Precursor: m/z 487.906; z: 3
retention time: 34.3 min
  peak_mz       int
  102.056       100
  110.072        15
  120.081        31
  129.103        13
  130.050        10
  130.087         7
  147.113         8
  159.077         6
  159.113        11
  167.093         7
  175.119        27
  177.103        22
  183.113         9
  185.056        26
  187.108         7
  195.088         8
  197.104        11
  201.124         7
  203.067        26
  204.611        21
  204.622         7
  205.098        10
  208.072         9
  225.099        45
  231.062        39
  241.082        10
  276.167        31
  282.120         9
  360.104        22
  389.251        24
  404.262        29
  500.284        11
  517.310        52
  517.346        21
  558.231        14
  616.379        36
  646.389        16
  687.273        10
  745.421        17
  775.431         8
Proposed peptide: SHGFEEEEITRK
Confidence: 99%
Mods: none | Formula: C62H96N18O23 | Calculated monoisotopic mass: 1460.6896 Da | Explained intensity: 44% | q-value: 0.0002 | Observed mass: 1460.696 Da | Order not fixed by the main ion series: S1-H2, F4-E5, T10-R11
Annotation: E immonium = 102.06 | b2+ = 225.10 | F immonium = 120.08 | y3+ = 404.26 | y4+ = 517.35 | y5+ = 646.39 | H immonium = 110.07 | b5+ = 558.23 | y1-H2O+ = 129.10 | int. EITR = 500.28 | a2+ = 197.10 | b6+ = 687.27 | b3+ = 282.12 | y6+ = 775.43 | y1+ = 147.11 | y1-NH3+ = 130.09

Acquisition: The protease used was trypsin. Acquisition was done on Q Exactive.